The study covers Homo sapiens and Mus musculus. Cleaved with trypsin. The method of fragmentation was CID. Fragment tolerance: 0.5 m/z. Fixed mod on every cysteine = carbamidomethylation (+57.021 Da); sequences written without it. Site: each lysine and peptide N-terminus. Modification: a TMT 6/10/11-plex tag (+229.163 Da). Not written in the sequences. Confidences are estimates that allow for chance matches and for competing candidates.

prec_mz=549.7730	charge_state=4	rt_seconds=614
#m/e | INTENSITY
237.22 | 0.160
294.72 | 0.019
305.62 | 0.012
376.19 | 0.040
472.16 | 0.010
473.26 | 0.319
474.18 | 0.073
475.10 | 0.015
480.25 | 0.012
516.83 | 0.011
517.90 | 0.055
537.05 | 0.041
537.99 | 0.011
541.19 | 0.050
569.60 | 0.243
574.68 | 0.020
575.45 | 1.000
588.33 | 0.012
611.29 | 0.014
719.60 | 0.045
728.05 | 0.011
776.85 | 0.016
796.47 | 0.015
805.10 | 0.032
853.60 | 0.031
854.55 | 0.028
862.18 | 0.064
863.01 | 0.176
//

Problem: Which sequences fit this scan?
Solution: ENHAGRPDDSENGDPK
P(correct): 0.99

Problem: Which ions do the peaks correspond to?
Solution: 575.45 is y14 3+ or b14 3+ | 473.26 is y2 or b2 | 237.22 is y2 2+ or b2 2+ | 719.60 is b11 2+ | 376.19 is y1 | 805.10 is b13 2+

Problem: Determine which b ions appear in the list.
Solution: b11 and b13.

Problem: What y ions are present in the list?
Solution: y1.